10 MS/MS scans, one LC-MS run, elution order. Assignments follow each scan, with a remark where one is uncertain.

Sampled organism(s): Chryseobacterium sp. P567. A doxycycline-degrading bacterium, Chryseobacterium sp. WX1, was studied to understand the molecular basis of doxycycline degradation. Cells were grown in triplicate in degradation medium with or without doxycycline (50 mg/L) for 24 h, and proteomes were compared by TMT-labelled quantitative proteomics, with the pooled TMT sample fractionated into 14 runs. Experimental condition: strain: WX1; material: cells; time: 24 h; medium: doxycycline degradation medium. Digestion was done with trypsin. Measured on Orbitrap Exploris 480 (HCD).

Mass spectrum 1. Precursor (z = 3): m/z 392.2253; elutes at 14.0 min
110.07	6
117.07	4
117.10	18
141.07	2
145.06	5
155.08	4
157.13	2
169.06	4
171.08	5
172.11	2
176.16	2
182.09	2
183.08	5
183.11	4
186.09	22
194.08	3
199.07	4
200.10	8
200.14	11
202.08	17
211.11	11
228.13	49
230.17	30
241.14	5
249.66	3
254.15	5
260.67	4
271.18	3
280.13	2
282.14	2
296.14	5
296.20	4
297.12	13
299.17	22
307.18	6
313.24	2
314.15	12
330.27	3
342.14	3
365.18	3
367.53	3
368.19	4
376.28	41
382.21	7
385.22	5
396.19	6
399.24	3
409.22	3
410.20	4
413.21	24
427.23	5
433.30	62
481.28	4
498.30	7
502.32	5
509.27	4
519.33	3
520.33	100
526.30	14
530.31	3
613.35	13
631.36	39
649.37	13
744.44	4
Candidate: VQANIESGK[+229.1629] - very high, 99%
Fragment annotation:
- 520.33: y3
- 433.30: y2
- 228.13: b2
- 376.28: y1
- 631.36: y4-H2O
- 230.17: whole tag
- 413.21: b4
- 299.17: b3
- 186.09: internal-AN
- 526.30: b5
- 649.37: y4
- 314.15: internal-QAN
- 211.11: b2-NH3
- 200.14: a2
- 200.10: internal-QA
- 498.30: a5
- 396.19: b4-NH3
- 502.32: y3-H2O
- 427.23: internal-QANI
- 385.22: a4
- 145.06: internal-SG
- 509.27: b5-NH3
- 117.07: internal-SG-CO
- 744.44: y5-H2O
- 260.67: y3^2
- 271.18: a3
- 282.14: b3-NH3
- 172.11: internal-QA-CO

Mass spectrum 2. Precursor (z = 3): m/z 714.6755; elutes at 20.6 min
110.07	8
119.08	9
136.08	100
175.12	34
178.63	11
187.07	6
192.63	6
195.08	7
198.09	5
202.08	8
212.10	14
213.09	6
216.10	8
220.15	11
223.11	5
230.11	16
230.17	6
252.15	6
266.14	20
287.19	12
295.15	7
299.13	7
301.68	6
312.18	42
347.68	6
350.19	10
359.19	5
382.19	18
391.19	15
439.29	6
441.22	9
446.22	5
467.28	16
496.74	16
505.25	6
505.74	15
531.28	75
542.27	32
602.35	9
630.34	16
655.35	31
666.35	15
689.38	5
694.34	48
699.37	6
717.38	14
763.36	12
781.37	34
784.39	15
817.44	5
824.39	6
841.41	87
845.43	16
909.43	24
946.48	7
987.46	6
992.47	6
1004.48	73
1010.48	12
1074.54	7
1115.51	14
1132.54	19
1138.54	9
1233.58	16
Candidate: [+229.1629]-GPM[+31.9898]YAQTQYGEITEHR - high, 90%
Fragment annotation:
- 136.08: imm. Y
- 841.41: y7
- 1004.48: y8
- 312.18: y2
- 781.37: b5
- 175.12: y1
- 542.27: y4
- 655.35: y5
- 909.43: b6
- 1132.54: y9
- 1233.58: y10
- 230.11: internal-QT
- 784.39: y6
- 1115.51: y9-NH3
- 212.10: internal-QT-H2O
- 287.19: b1
- 1010.48: b7
- 763.36: b5-H2O
- 1138.54: b8
- 441.22: y3
- 110.07: imm. H
- 295.15: y2-NH3
- 824.39: y7-NH3
- 992.47: b7-H2O
- 230.17: whole tag
- 187.07: internal-GE
- 987.46: y8-NH3

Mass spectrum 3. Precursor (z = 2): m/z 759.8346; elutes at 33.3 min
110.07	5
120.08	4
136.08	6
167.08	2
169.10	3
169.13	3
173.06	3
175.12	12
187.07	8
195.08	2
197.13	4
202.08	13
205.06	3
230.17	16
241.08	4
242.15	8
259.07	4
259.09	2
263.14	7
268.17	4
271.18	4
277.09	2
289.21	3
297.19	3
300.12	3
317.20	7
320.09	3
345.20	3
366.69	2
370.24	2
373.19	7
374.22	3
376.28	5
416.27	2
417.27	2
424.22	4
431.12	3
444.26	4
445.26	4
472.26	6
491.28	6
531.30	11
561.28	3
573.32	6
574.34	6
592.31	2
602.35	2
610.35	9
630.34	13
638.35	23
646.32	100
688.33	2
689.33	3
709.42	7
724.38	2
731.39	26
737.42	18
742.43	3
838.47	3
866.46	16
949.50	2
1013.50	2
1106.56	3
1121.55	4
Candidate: [+229.1629]-GFGFVEM[+15.9949]GDEEG - moderate, 65% or other - very low, 35%
Fragment annotation:
- 638.35: b4
- 737.42: b5
- 866.46: b6
- 230.17: whole tag
- 610.35: a4
- 187.07: y2-H2O
- 709.42: a5
- 491.28: b3
- 120.08: imm. F
- 1121.55: b9-CH4SO
- 838.47: a6
- 949.50: b7-CH4SO
- 1013.50: b7

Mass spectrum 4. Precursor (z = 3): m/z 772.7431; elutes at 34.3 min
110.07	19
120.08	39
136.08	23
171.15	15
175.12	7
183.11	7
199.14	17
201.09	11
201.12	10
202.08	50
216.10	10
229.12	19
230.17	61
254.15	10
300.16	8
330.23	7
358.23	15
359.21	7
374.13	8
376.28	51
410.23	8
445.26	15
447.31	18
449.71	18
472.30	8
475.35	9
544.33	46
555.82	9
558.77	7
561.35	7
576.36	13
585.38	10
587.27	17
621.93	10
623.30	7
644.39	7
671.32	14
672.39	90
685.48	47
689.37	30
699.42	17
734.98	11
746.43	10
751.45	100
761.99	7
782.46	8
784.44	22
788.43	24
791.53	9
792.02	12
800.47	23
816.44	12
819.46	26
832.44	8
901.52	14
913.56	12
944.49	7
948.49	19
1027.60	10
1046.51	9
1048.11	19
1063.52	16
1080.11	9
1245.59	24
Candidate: [+229.1629]-EILNTLNTYNTSM[+15.9949]EAK[+229.1629] - high, 90%
Fragment annotation:
- 230.17: whole tag
- 376.28: y1
- 800.47: b5
- 136.08: imm. Y
- 447.31: y2
- 699.42: b4
- 576.36: y3
- 913.56: b6
- 585.38: b3
- 746.43: y5-CH4SO
- 1027.60: b7
- 472.30: b2
- 782.46: b5-H2O
- 359.21: b1

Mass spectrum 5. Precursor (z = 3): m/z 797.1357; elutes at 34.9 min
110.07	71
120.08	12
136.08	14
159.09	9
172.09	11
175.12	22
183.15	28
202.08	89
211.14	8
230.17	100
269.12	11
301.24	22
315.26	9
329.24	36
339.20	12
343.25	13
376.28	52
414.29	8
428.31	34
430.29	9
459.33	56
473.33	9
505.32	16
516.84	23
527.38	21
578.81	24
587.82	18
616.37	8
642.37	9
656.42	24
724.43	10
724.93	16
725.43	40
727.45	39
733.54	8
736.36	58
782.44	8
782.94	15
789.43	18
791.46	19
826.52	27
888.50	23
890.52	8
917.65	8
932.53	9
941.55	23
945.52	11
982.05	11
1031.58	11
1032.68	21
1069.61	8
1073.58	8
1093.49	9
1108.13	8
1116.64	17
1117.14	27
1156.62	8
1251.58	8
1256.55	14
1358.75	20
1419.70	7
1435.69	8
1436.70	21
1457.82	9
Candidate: [+229.1629]-VVVEAVNGAAW[+31.9898]DALK[+229.1629]K[+229.1629] - high, 85% or other - very low, 15%
Fragment annotation:
- 230.17: whole tag
- 459.33: y4^2
- 376.28: y1
- 725.43: y9^2
- 727.45: b5
- 329.24: b1
- 428.31: b2
- 826.52: b6
- 656.42: b4
- 516.84: y5^2
- 301.24: a1
- 1032.68: y5
- 527.38: b3
- 791.46: prec-NH3^3
- 159.09: imm. W
- 917.65: y4
- 782.44: y10^2
- 733.54: y2

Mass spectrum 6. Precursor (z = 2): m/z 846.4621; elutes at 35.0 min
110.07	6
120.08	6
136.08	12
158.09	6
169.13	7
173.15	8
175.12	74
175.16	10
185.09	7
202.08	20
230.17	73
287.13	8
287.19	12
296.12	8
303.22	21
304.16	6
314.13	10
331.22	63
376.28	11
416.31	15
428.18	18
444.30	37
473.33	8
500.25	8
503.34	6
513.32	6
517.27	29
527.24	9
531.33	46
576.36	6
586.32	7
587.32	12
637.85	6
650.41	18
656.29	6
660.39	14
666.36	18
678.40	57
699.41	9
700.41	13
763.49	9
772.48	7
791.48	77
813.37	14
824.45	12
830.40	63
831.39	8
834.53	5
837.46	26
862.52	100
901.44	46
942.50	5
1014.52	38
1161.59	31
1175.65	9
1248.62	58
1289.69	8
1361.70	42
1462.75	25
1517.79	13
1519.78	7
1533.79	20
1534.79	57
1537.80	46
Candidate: [+229.1629]-TLSFLAPSENVER - very high, 99%
Fragment annotation:
- 862.52: b6
- 791.48: b5
- 175.12: y1
- 230.17: whole tag
- 331.22: b1
- 830.40: y7
- 1248.62: y11
- 678.40: b4
- 531.33: b3
- 901.44: y8
- 1361.70: y12
- 1014.52: y9
- 444.30: b2
- 1161.59: y10
- 517.27: y4
- 837.46: prec-H2O^2
- 303.22: a1
- 428.18: internal-PSEN
- 650.41: a4
- 416.31: a2
- 660.39: b4-H2O
- 813.37: y7-NH3
- 314.13: internal-PSE
- 763.49: a5
- 527.24: internal-PSENV
- 1175.65: b9
- 296.12: internal-PSE-H2O
- 500.25: y4-NH3
- 287.13: y2-NH3
- 1289.69: b10
- 185.09: internal-PS
- 503.34: a3
- 158.09: y1-NH3
- 513.32: b3-H2O
- 120.08: imm. F
- 656.29: internal-PSENVE
- 304.16: y2
- 834.53: a6

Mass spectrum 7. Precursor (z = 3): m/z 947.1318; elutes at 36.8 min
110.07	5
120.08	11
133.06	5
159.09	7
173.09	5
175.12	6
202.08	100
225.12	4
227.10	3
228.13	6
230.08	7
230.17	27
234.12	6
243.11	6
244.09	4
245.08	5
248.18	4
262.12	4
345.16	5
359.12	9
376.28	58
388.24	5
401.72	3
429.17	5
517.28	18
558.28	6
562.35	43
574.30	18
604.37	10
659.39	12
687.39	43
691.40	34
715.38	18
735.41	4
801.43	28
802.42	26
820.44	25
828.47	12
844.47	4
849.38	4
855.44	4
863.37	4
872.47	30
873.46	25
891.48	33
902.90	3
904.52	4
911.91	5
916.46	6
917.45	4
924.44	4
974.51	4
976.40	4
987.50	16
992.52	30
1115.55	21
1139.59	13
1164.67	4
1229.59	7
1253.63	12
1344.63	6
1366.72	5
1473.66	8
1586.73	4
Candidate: [+229.1629]-GTEGLNAN[+0.9840]QNDELNFTAEEWK[+229.1629] - high, 85% or [+229.1629]-GTEGLN[+0.9840]ANQNDELNFTAEEWK[+229.1629] - very low, 10%
Same sequence; the site is what is uncertain.
Fragment annotation, assuming the first:
- 376.28: y1
- 687.39: b5
- 562.35: y2
- 691.40: y3
- 891.48: y5
- 872.47: b7
- 992.52: y6
- 801.43: b6
- 230.17: whole tag
- 820.44: y4
- 1115.55: b9
- 574.30: b4
- 517.28: b3
- 987.50: b8
- 1139.59: y7
- 659.39: a5
- 1253.63: y8
- 120.08: imm. F
- 359.12: internal-NDE
- 1473.66: b12
- 1229.59: b10
- 230.08: internal-ND
- 159.09: imm. W
- 1344.63: b11
- 228.13: internal-LN
- 234.12: internal-NF-CO
- 243.11: internal-QN
- 388.24: b2
- 1366.72: y9
- 245.08: internal-DE
- 173.09: internal-TA
- 429.17: internal-NAN[+0.9840]Q
- 244.09: internal-N[+0.9840]Q
- 974.51: y6-H2O
- 844.47: a7
- 855.44: b7-NH3
- 262.12: internal-NF
- 401.72: y4-H2O^2

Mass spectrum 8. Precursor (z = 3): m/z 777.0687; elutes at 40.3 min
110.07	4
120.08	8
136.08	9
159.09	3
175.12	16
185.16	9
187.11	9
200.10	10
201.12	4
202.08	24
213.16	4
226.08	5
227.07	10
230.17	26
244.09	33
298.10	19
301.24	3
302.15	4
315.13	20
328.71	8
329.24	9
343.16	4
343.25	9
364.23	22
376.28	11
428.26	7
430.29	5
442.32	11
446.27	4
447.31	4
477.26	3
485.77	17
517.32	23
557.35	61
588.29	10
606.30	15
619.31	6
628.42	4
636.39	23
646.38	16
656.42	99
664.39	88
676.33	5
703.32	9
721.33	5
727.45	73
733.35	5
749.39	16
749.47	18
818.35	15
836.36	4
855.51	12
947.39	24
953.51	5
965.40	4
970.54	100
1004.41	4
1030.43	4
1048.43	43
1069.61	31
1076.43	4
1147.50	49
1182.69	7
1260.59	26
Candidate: none found

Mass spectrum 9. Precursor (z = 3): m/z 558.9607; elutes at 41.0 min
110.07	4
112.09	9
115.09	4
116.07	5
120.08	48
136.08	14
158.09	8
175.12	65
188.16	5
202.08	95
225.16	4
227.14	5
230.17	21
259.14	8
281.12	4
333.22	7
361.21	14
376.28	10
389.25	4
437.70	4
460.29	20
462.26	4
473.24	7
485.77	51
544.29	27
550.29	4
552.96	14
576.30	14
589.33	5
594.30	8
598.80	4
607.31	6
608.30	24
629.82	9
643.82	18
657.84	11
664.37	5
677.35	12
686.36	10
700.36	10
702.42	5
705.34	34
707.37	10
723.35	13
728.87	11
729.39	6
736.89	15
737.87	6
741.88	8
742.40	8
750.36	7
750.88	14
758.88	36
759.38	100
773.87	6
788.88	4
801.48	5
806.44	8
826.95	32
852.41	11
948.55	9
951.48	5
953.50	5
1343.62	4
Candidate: [+229.1629]-MTNEFVLEAITR plus a sodium ion in place of a proton (+21.982 Da), site not determined - high, 90%
Fragment annotation:
- 175.12: y1
- 485.77: y8^2
- 120.08: imm. F
- 705.34: b4
- 230.17: whole tag
- 460.29: y4
- 576.30: b3
- 552.96: prec-H2O^3
- 361.21: b1
- 677.35: a4
- 657.84: y11^2
- 852.41: b5
- 707.37: y6-NH3
- 112.09: imm. R-NH3
- 259.14: y2-NH3
- 806.44: y7-NH3
- 158.09: y1-NH3
- 333.22: a1
- 607.31: y10^2
- 951.48: b6
- 953.50: y8-NH3
- 389.25: y3
- 462.26: b2
- 598.80: y10-NH3^2
- 550.29: y9^2

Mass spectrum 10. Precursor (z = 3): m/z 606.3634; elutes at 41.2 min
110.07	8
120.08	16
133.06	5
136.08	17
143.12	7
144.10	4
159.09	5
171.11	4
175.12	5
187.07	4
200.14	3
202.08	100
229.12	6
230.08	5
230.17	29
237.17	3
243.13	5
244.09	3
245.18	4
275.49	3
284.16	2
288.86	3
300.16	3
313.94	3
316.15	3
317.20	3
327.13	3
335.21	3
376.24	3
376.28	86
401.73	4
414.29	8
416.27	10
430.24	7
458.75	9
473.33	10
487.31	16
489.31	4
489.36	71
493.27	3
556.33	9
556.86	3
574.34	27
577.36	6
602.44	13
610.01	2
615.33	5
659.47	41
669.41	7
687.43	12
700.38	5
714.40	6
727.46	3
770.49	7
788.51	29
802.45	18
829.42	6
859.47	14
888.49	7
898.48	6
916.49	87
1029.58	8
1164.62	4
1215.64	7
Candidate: [+229.1629]-SVASIN[+0.9840]GGIEGLLK[+229.1629] - very high, 99%
Fragment annotation:
- 916.49: b8
- 376.28: y1
- 489.36: y2
- 659.47: y4
- 788.51: y5
- 230.17: whole tag
- 574.34: b4
- 802.45: b6
- 487.31: b3
- 859.47: b7
- 602.44: y3
- 687.43: b5
- 416.27: b2
- 556.33: b4-H2O
- 1029.58: b9
- 143.12: internal-VA-CO
- 1215.64: b11
- 669.41: b5-H2O
- 888.49: a8
- 770.49: y5-H2O
- 898.48: b8-H2O
- 229.12: internal-IN[+0.9840]
- 230.08: internal-N[+0.9840]GG
- 243.13: internal-IE
- 187.07: internal-EG
- 171.11: internal-VA
- 245.18: y2^2
- 317.20: b1
- 316.15: internal-SIN[+0.9840]
- 300.16: internal-GIE